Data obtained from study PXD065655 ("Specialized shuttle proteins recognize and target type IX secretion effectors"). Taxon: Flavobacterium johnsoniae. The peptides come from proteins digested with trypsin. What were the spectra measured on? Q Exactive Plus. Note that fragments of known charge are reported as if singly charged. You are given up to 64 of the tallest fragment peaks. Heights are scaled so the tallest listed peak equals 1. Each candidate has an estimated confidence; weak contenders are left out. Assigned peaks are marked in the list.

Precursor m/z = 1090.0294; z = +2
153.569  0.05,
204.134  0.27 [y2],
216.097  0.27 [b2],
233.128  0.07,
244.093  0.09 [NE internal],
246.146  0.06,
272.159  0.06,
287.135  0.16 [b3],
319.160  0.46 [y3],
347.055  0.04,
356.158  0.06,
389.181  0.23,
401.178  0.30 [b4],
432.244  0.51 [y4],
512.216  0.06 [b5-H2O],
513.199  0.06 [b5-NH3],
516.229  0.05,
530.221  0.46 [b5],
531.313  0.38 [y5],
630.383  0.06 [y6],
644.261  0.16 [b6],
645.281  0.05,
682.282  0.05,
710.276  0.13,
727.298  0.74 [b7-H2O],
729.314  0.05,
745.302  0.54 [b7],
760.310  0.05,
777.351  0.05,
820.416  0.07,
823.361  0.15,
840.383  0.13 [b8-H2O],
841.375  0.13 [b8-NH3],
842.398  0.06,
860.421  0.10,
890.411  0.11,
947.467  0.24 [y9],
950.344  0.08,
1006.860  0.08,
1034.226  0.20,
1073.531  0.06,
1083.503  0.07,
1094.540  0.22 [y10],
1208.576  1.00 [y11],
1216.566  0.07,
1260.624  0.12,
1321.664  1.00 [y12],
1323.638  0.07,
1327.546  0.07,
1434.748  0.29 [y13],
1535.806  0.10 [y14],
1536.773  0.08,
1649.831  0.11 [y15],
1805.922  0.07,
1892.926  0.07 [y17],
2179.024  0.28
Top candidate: (+57.02)-TGANENTIINFSDDVVIDGK
ID confidence: leaning
Not ruled out: -
Observed mass: 2178.044 Da